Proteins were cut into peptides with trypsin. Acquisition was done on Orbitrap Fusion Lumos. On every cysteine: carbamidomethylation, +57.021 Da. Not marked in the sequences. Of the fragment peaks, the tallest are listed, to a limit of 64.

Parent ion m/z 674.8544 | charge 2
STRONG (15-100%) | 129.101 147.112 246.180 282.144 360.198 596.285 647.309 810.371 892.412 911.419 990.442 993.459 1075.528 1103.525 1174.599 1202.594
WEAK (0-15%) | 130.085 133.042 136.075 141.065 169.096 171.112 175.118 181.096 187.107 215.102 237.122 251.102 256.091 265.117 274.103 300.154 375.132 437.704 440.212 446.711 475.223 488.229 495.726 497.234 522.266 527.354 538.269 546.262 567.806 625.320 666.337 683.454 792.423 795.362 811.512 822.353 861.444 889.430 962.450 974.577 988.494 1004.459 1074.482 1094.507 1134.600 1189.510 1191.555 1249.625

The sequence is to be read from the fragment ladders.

The precursor ion (m/z 674.8544, charge 2+) has a neutral mass of 1347.694 Da.

Start at 19.018 (water plus a proton) and follow the y series from the C-terminus:
y1 147.112: +128.094 = K
y2 246.180: +99.068 = V
y(n) 527.354: +281.174 = an open gap
y(n) 683.454: +156.100 = R
y(n) 811.512: +128.058 = Q
y(n) 974.577: +163.065 = Y
y(n) 1134.600: +160.023 = C(+57.02)
y(n) 1249.625: +115.025 = D
Final y -> MH+: 99.08 = V

b series from the N-terminal end, starting value H+ (1.007):
b2 215.102: +214.095 = possibly D + V
b3 375.132: +160.030 = C(+57.02)
b(n) 822.353: +447.221 = an open gap
b(n) 990.442: +168.089 = possibly A + P
b(n) 1103.525: +113.083 = L/I
b(n) 1202.594: +99.069 = V
Gap between the last b ion and the whole peptide (MH+, less water): 128.10 = K

Sequence with mass gaps: VDCYQR{168.089}LVK. L stands for leucine or isoleucine, which have the same mass.

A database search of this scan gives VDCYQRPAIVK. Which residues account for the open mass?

- PA: calculated 168.090, observed 168.089
Calculated mass 1347.697 Da; observed 1347.694 Da.

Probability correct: 99%
Peaks accounted for:
  129.101 y1-H2O
  130.085 y1-NH3
  133.042 imm(C(cam))
  136.075 imm(Y)
  147.112 y1
  187.107 a2
  215.102 b2
  246.180 y2
  375.132 b3
  495.726 b8²⁺
  527.354 y5
  567.806 y9²⁺
  625.320 y10²⁺
  666.337 p-NH3²⁺
  683.454 y6
  811.512 y7
  822.353 b6
  962.450 a8
  974.577 y8
  990.442 b8
  1075.528 a9
  1103.525 b9
  1134.600 y9
  1174.599 a10
  1202.594 b10
  1249.625 y10
Looks chimeric with: GTDYTYTADGQR (2+, m/z 674.29): y1 175.118, b3 274.103, y3 360.198, y4 475.223, y5 546.262, y6 647.309, y7 810.371, y8 911.419, y9 1074.482, y10 1189.510